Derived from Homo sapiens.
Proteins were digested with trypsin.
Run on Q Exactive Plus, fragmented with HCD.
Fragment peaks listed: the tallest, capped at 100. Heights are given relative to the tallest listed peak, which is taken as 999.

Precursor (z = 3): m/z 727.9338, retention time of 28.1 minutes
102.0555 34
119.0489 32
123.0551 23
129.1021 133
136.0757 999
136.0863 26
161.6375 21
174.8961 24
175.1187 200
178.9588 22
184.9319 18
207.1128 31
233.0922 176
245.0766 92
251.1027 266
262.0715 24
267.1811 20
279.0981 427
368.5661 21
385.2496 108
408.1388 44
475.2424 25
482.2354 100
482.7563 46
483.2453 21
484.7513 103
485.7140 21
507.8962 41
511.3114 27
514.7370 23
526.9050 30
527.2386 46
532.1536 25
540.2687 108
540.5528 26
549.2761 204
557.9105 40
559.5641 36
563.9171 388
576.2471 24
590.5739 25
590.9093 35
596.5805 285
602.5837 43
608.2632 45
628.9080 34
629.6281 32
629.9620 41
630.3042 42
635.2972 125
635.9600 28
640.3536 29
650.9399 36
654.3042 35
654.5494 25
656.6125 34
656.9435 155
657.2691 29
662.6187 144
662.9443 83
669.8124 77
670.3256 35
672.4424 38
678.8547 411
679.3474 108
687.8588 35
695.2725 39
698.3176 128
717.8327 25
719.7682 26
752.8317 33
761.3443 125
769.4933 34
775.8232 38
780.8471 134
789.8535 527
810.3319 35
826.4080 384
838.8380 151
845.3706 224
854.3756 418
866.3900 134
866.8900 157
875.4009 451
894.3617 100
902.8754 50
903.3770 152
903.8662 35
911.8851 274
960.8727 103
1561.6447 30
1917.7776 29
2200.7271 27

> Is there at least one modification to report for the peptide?
Yes - phosphorylation on S5 and phosphorylation on S8.

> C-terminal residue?
Arginine, symbol R.

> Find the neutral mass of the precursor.
Neutral mass = 3 × (m/z − 1.00728) = 2180.780 Da.

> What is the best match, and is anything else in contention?
YDEGS[Phospho]GGS[Phospho]GDEGRDEAHKR 99%

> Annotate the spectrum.
immonium E 102.06
immonium Y 136.08
y1 175.12
a2 251.10
b2 279.10
b3 408.14
y8^2 484.75
y4 511.31
y9-18^2 540.27
y9^2 549.28
y11^2 635.30
y5 640.35
y12-98^2 669.81
precursor-98^3 695.27
y13-98^2 698.32
y14^2 775.82
y15-98^2 810.33
y16-98^2 838.84
y17-98^2 903.38
y18-98^2 960.87

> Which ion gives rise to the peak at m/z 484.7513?
The peak at m/z 484.7513 belongs to y8^2, i.e. the last 8 residues (GRDEAHKR), charge 2+.

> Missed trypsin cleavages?
Cleavage was missed after R13 and K18, for a total of 2.